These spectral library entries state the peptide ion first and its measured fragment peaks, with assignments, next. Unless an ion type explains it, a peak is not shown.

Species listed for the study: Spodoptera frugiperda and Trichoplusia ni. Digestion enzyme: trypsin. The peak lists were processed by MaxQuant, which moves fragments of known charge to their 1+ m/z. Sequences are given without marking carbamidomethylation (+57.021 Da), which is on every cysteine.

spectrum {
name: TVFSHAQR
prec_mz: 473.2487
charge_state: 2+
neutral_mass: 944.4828
mz | I | label
745.374 | 1000 | y6+
173.129 | 547 | a2+
598.306 | 385 | y5+
511.274 | 239 | y4+
201.123 | 150 | b2+
374.215 | 114 | y3+
120.081 | 78 | immonium F
844.444 | 58 | y7+
175.119 | 57 | y1+
728.350 | 54 | y6-NH3+
727.364 | 34 | y6-H2O+
303.176 | 30 | y2+
372.170 | 28 | FSH internal
235.108 | 20 | FS internal
443.205 | 16 | FSHA internal
207.113 | 15 | FS-CO internal
225.099 | 14 | SH internal
494.248 | 14 | y4-NH3+
}
ID confidence: confident, 99%

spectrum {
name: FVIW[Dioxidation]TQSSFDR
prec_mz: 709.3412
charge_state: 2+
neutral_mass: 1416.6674
mz | I | label
1171.538 | 1000 | y9+
1058.454 | 562 | y8+
840.386 | 510 | y7+
219.149 | 490 | a2+
247.144 | 278 | b2+
1041.428 | 250 | y8-NH3+
120.081 | 221 | immonium F
611.278 | 187 | y5+
739.337 | 165 | y6+
175.119 | 113 | y1+
332.161 | 86 | IW[Dioxidation] internal
1153.533 | 66 | y9-H2O+
524.246 | 60 | y4+
1040.454 | 32 | y8-H2O+
1270.609 | 26 | y10+
437.217 | 24 | y3+
433.210 | 23 | IW[Dioxidation]T internal
822.381 | 22 | y7-H2O+
823.366 | 20 | y7-NH3+
577.269 | 20 | y9-H2O++
290.147 | 19 | y2+
721.328 | 16 | y6-H2O+
}
ID confidence: probable, 90%

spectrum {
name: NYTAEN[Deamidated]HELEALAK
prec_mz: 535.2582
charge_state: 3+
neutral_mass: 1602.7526
mz | I | label
250.119 | 1000 | a2+
1025.527 | 814 | y9+
1326.655 | 714 | y12+
1225.609 | 696 | y11+
1136.559 | 549 | y10-H2O+
910.499 | 477 | y8+
136.076 | 468 | immonium Y
773.443 | 459 | y7+
1308.645 | 325 | y12-H2O+
577.788 | 225 | y10++
218.150 | 223 | y2+
644.399 | 200 | y6+
173.092 | 190 | TA internal
147.113 | 187 | y1+
278.114 | 179 | b2+
1207.600 | 174 | y11-H2O+
1154.569 | 169 | y10+
129.102 | 140 | y1-H2O+
145.097 | 131 | TA-CO internal
504.262 | 123 | y9-H2O++
1008.507 | 112 | y9-NH3+
130.086 | 107 | y1-NH3+
531.314 | 106 | y5+
402.271 | 94 | y4+
261.087 | 84 | b2-NH3+
331.236 | 69 | y3+
382.136 | 59 | EN[Deamidated]H internal
}
ID confidence: confident, 98%

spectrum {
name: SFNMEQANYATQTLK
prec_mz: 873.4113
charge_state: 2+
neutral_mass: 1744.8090
mz | I | label
1009.531 | 1000 | y9+
207.113 | 828 | a2+
349.152 | 714 | b3+
235.107 | 604 | b2+
938.495 | 522 | y8+
590.354 | 515 | y5+
1266.632 | 271 | y11+
1120.561 | 212 | y10-NH3+
1137.571 | 184 | y10+
661.396 | 177 | y6+
824.448 | 176 | y7+
120.081 | 85 | immonium F
}
ID confidence: confident, 99%